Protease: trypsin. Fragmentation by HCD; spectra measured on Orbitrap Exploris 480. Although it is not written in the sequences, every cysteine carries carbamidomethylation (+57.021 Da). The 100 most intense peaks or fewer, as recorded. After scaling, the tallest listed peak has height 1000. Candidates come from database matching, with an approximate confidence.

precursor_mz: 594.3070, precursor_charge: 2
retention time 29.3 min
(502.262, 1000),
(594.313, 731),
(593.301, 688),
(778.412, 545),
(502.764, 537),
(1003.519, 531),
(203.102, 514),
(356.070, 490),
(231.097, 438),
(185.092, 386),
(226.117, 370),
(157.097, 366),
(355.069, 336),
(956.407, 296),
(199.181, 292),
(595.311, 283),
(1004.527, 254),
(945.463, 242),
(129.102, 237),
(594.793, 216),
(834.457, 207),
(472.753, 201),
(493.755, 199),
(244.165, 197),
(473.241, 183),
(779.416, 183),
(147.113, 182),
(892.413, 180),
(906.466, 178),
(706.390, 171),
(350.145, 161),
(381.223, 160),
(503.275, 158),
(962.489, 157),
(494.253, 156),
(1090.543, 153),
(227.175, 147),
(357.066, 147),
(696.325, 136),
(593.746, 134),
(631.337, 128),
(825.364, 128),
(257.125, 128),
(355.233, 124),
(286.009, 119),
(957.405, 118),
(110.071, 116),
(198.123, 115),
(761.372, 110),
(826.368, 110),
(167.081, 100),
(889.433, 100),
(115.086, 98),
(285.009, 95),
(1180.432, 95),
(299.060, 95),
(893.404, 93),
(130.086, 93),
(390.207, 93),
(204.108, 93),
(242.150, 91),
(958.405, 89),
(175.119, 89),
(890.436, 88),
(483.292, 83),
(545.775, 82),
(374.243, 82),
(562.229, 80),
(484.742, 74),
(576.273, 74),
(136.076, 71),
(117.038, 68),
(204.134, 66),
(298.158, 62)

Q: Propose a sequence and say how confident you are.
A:
  PSPQFQEQVK: 0.99

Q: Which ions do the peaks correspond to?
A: 129.102 y1-18, 130.086 y1-17, 147.113 y1, 157.097 a2, 167.081 b2-18, 185.092 b2, 374.243 y3, 493.755 y8-17(2+), 494.253 y8-17(2+)+i, 502.262 y8(2+), 502.764 y8(2+)+i, 503.275 y4, 545.775 y9(2+), 631.337 y5, 761.372 y6-17, 778.412 y6, 779.416 y6+i, 889.433 y7-17, 890.436 y7-17+i, 906.466 y7, 1003.519 y8, 1004.527 y8+i, 1090.543 y9

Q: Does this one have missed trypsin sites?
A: The peptide contains none.

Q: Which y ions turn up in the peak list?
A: y1, y3, y4, y5, y6, y7, y8 and y9.